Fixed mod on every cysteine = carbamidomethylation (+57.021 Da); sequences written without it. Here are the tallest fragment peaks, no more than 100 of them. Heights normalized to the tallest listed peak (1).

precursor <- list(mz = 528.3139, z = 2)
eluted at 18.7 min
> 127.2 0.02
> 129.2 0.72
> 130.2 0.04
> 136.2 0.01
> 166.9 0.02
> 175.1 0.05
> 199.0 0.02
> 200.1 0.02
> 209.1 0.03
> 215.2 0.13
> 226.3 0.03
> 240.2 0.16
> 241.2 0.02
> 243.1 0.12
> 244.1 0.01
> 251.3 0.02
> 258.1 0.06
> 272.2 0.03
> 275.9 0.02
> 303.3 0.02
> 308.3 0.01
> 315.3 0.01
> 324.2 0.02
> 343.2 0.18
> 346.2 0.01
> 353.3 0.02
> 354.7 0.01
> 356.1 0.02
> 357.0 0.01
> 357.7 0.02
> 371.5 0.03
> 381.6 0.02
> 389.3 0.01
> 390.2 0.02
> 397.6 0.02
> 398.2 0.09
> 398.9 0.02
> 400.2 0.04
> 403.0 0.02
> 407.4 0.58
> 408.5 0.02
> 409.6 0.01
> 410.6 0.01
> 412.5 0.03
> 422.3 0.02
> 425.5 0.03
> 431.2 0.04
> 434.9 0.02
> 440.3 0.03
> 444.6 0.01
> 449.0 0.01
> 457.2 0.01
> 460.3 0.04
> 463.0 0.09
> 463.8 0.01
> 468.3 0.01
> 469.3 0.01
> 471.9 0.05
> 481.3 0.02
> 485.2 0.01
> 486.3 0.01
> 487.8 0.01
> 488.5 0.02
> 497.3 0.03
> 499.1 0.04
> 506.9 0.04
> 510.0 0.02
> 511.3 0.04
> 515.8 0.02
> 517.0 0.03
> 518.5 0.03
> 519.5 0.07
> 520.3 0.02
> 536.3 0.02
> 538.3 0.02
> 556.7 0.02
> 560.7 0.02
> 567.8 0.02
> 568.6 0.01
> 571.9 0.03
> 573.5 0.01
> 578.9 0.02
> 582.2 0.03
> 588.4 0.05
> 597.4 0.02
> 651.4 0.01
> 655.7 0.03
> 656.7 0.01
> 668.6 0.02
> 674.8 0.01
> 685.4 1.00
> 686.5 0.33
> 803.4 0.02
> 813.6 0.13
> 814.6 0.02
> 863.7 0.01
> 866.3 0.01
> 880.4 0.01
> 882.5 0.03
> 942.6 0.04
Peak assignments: y1 (175.1); a2 (215.2); b2 (243.1); y2-H2O (258.1); a3 (343.2); y7-H2O(2+) (398.2); y7(2+) (407.4); y4 (460.3); y8-H2O(2+) (463.0); y8(2+) (471.9); y5 (588.4); y6 (685.4); y6 isotope (686.5); y7 (813.6); y7 isotope (814.6); y8 (942.6)
Proposed sequence: IEKPQALTR
Assignment confidence: 0.99
Modifications: none
Molecular formula: C46H82N14O14
Monoisotopic mass: 1054.6135 Da
Mass error: -0.2 ppm
Bond coverage: 6 of 8
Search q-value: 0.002
Species: Methylorubrum extorquens
Precursor neutral mass: 1054.613 Da
Order not shown by the fragments: A6-T8

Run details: The sample was sourced from Methylorubrum extorquens PA1. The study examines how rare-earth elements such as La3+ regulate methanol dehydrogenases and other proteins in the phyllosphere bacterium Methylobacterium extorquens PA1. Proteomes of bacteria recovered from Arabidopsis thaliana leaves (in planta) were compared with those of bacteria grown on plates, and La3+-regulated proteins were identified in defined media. Experimental condition: strain: PA1; material: bacterial cells. Enzyme: trypsin. The mass spectrometer used was Orbitrap Fusion, with HCD as the fragmentation method. Low-resolution MS/MS; allow 0.5 m/z on fragment masses.